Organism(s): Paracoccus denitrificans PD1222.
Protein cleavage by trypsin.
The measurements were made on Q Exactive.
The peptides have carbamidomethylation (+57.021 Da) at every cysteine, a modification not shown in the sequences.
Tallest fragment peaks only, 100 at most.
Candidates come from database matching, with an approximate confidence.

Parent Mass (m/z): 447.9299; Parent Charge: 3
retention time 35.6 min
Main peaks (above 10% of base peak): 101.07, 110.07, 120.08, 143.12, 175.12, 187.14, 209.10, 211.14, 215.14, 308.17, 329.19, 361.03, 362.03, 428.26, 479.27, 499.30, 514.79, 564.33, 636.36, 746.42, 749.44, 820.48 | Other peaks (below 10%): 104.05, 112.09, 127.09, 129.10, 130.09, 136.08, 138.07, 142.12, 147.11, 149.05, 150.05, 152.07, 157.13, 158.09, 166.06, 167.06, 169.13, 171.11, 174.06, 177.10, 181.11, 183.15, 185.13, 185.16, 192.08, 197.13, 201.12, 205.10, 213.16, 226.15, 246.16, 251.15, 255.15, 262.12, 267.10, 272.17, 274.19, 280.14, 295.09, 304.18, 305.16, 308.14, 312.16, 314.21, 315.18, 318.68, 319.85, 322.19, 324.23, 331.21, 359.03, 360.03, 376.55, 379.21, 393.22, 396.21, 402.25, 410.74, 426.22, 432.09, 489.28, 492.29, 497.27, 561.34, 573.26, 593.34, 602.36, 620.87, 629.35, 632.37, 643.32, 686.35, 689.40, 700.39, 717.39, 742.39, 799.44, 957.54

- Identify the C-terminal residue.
  R (arginine).

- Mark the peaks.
  y1 +R (175.12) | y2 +P (272.17) | y3 +G (329.19) | y4 +V (428.26) | y5 +A (499.30) | y6 +H (636.36) | y6^2 (318.68) | y7 +L (749.44) | y8 +A (820.48) | y8^2 (410.74) | y9 +H (957.54) | y9^2 (479.27) | y10^2 +A (514.79) | y11^2 +V (564.33) | y11^3 (376.55) | y12^2 +L (620.87) | b2 +TL (215.14) | b3 +V (314.21) | b6 +AHA (593.34) | y1-NH3 (158.09) | y2-NH3 (255.15) | y3-NH3 (312.16) | b2-H2O (197.13) | a2 (187.14) | VA-CO internal (143.12) | AL-CO internal (157.13) | VA internal (171.11) | AH-CO internal (181.11) | AL internal (185.13) | LV-CO internal (185.16) | AH internal (209.10) | LV internal (213.16) | LH internal (251.15) | AHA internal (280.14) | VAH internal (308.17) | HAL internal (322.19) | VAHA internal (379.21) | AHAL internal (393.22) | Imm-H (110.07) | Imm-R-NH3 (112.09)

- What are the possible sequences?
  TLVAHALHAVGPR
Certainty: confident